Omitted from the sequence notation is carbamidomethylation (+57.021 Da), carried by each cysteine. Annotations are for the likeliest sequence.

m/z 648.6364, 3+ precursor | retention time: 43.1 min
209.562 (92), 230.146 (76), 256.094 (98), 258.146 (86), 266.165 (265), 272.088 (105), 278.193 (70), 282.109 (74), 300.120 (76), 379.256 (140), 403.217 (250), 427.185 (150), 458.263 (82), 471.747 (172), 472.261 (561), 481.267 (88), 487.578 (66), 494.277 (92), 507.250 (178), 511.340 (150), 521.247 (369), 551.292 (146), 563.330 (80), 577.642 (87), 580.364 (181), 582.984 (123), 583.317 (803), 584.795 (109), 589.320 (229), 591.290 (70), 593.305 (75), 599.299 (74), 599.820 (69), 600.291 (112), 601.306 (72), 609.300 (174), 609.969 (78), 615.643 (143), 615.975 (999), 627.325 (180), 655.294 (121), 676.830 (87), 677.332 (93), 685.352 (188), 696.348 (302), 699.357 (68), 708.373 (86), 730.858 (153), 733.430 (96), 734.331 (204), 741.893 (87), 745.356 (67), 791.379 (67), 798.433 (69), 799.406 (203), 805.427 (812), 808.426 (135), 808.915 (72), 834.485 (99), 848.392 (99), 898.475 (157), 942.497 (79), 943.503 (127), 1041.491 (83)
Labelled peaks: {"y2 +DK[Label:2H(4)]": 266.165, "y3 +I": 379.256, "y4 +D": 494.277, "y5 +D": 609.300, "y6 +V": 708.373, "y7 +P": 805.427, "y7²⁺": 403.217, "y8 +H": 942.497, "y8²⁺": 471.747, "y10²⁺ +PE": 584.795, "y5-H2O": 591.290, "b4-H3PO4": 511.340, "b8-H3PO4": 1041.491, "b8-H3PO4²⁺": 521.247, "b11-H3PO4²⁺": 676.830, "b12-H3PO4²⁺": 734.331, "b14-H3PO4²⁺": 848.392, "precursor-H3PO4³⁺": 615.975, "internal PVDD": 427.185, "internal PVDDID": 655.294, "b11-H3PO4²⁺ isotope": 677.332}
Best match: S[Phospho]FR[Label:13C(6)]K[Label:2H(4)]S[Phospho]PEHPVDDIDK[Label:2H(4)]
Reliability: 99%
Modified residues: phosphorylation on S1, a heavy SILAC label on R3, a SILAC label on K4, phosphorylation on S5 and a SILAC label on K15 | Calculated mass: 1942.8774 Da | Mass error: +5.1 ppm | Intensity explained: 43% | Residues whose order the peaks leave open: S1-S5, P6-E7, D14-K15

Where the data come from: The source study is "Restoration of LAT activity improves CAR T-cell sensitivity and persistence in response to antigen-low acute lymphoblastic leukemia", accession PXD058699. Sample origin: Homo sapiens. The sample: strain: Jurkat (CD22BBz CAR clone) co-incubated with NALM6; material: cells; time: 15 min co-incubation; extract: phosphopeptides (TiO2 and Fe-NTA enrichment); fraction: high pH fraction 11. Proteins were subjected to digestion with trypsin. Acquisition details: instrument Q Exactive HF-X, fragmentation HCD.